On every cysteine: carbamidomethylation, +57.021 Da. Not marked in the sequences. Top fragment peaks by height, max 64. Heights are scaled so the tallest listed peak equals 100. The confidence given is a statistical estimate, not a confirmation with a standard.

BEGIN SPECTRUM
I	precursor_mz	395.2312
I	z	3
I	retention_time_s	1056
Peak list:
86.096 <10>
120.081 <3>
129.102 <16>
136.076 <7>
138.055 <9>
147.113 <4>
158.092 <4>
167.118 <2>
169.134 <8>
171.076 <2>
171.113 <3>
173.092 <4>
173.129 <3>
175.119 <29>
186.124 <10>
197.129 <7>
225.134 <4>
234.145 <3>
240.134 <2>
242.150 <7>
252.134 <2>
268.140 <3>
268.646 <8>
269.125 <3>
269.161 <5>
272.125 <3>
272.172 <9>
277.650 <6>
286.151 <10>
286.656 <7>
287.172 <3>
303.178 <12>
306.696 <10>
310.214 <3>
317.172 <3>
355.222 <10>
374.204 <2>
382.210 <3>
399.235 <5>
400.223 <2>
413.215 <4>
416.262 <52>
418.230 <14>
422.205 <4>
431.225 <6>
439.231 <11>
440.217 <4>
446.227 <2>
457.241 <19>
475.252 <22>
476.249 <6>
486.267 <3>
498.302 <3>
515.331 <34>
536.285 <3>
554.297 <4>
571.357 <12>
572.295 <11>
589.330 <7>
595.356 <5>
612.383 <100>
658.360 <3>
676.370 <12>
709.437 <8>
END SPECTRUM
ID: GKTSTPPVLQR (98%)
PTMs: none | Molecular formula: C51H90N16O16 | Calculated mass: 1182.6721 Da | Explained intensity: 69% | Backbone bonds with an ion: 9 of 10 | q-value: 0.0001 | Observed mass: 1182.672 Da | Order not fixed by the main ion series: G1-K2
Labelled peaks:
- 175.119: y1
- 303.178: y2
- 416.262: y3
- 515.331: y4
- 612.383: y5
- 306.696: y5^2+
- 709.437: y6
- 355.222: y6^2+
- 186.124: b2
- 287.172: b3
- 374.204: b4
- 475.252: b5
- 286.656: b6^2+
- 158.092: y1-17
- 286.151: y2-17
- 399.235: y3-17
- 498.302: y4-17
- 595.356: y5-17
- 269.161: b3-18
- 457.241: b5-18
- 554.297: b6-18
- 277.650: b6-18^2+
- 169.134: int. PV-28
- 197.129: int. PV
- 242.150: int. LQ
- 310.214: int. PVL
- 418.230: int. KTST
- 86.096: imm. L/I

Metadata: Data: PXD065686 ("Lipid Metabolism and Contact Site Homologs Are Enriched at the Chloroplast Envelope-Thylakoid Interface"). Material from Lathyrus oleraceus was analysed. Sample details: material: chloroplast membrane fraction; extract: sucrose gradient membrane fraction, in-gel tryptic digest. The digestion used trypsin. Spectra were acquired on Orbitrap Eclipse.